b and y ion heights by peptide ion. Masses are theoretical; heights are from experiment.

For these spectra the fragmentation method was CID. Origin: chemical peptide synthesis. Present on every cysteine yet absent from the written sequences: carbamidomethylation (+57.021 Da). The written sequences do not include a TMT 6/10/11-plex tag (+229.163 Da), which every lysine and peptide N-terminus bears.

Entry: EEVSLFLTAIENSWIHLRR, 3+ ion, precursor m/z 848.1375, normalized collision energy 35
<pre>
• 331.220;9 "y2+"
• 347.727;5 "y5++"
• 359.213;14 "b1+"
• 440.767;5 "y6++"
• 444.304;4 "y3+"
• 484.283;5 "y7++"
• 488.255;23 "b2+"
• 541.304;45 "y8++"
• 581.363;7 "y4+"
• 587.324;20 "b3+"
• 605.826;5 "y9++"
• 662.368;5 "y10++"
• 674.356;23 "b4+"
• 694.447;5 "y5+"
• 697.886;11 "y11++"
• 748.410;11 "y12++"
• 787.440;46 "b5+"
• 804.952;61 "y13++"
• 878.486;18 "y14++"
• 880.526;5 "y6+"
• 934.508;61 "b6+"
• 967.558;5 "y7+"
• 978.544;21 "y16++"
• 1028.078;21 "y17++"
• 1047.592;27 "b7+"
• 1050.054;14 "b16++"
• 1081.601;7 "y8+"
• 1092.600;39 "y18++"
• 1106.596;9 "b17++"
• 1148.640;16 "b8+"
• 1184.647;100 "b18++"
• 1210.644;5 "y9+"
• 1219.677;4 "b9+"
• 1323.728;4 "y10+"
• 1332.761;7 "b10+"
• 1394.765;2 "y11+"
• 1461.804;9 "b11+"
• 1962.042;4 "b15+"
</pre>

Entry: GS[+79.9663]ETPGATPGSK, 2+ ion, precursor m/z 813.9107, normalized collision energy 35
<pre>
• 287.192;4 "b1+"
• 376.276;8 "y1+"
• 454.190;7 "b2+"
• 463.308;3 "y2+"
• 472.274;1 "y8++"
• 520.329;5 "y3+"
• 583.233;8 "b3+"
• 587.319;4 "y10++"
• 617.382;73 "y4+"
• 684.280;21 "b4+"
• 718.430;25 "y5+"
• 781.333;28 "b5+"
• 789.467;9 "y6+"
• 838.355;4 "b6+"
• 846.488;9 "y7+"
• 909.392;12 "b7+"
• 943.541;100 "y8+"
• 1010.439;5 "b8+"
• 1044.589;19 "y9+"
• 1107.492;1 "b9+"
• 1173.631;14 "y10+"
• 1251.546;1 "b11+"
</pre>

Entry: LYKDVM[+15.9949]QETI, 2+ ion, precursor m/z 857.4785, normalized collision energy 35
<pre>
• 343.254;7 "b1+"
• 490.251;60 "y4+"
• 506.318;5 "b2+"
• 539.339;17 "b5++"
• 604.823;2 "y8++"
• 612.857;11 "b6++"
• 637.286;3 "y5+"
• 676.886;24 "b7++"
• 736.355;4 "y6+"
• 741.407;100 "b8++"
• 791.931;83 "b9++"
• 863.576;5 "b3+"
• 978.602;41 "b4+"
• 1077.671;11 "b5+"
• 1208.639;4 "y8+"
• 1224.706;6 "b6+"
• 1352.765;2 "b7+"
• 1371.703;8 "y9+"
</pre>

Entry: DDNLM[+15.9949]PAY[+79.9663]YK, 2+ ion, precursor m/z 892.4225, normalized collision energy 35
<pre>
• 345.197;11 "b1+"
• 376.276;9 "y1+"
• 460.224;44 "b2+"
• 539.339;13 "y2+"
• 574.267;13 "b3+"
• 687.351;33 "b4+"
• 782.369;12 "y3+"
• 834.386;78 "b5+"
• 853.406;10 "y4+"
• 950.459;100 "y5+"
• 1002.476;5 "b7+"
• 1097.494;13 "y6+"
• 1210.578;7 "y7+"
• 1245.506;7 "b8+"
• 1324.621;24 "y8+"
• 1408.569;7 "b9+"
• 1439.648;10 "y9+"
</pre>

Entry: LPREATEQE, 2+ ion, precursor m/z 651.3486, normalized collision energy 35
<pre>
• 276.119;3 "y2+"
• 343.254;35 "b1+"
• 363.229;7 "b4++"
• 398.748;4 "b5++"
• 405.162;1 "y3+"
• 431.699;9 "y7++"
• 440.307;6 "b2+"
• 449.271;11 "b6++"
• 506.209;2 "y4+"
• 513.793;100 "b7++"
• 577.246;62 "y5+"
• 596.408;5 "b3+"
• 725.451;4 "b4+"
• 796.488;4 "b5+"
• 862.390;5 "y7+"
• 897.536;5 "b6+"
• 959.443;82 "y8+"
• 1026.578;12 "b7+"
• 1154.637;2 "b8+"
</pre>

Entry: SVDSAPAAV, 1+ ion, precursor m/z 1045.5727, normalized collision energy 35
<pre>
• 317.202;3 "b1+"
• 357.213;1 "y4+"
• 416.271;7 "b2+"
• 531.298;69 "b3+"
• 618.330;45 "b4+"
• 689.367;100 "b5+"
• 786.419;7 "b6+"
• 857.457;33 "b7+"
• 928.494;59 "b8+"
</pre>

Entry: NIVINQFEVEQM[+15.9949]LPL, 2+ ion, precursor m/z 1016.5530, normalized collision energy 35
<pre>
• 457.297;18 "b2+"
• 556.366;36 "b3+"
• 617.333;18 "y5+"
• 669.450;82 "b4+"
• 746.375;27 "y6+"
• 783.493;18 "b5+"
• 911.551;36 "b6+"
• 974.486;9 "y8+"
• 1058.620;27 "b7+"
• 1121.555;18 "y9+"
• 1187.662;45 "b8+"
• 1249.613;9 "y10+"
• 1286.731;91 "b9+"
• 1363.656;36 "y11+"
• 1415.773;55 "b10+"
• 1476.740;9 "y12+"
• 1543.832;18 "b11+"
• 1575.809;9 "y13+"
• 1690.867;27 "b12+"
• 1803.951;100 "b13+"
</pre>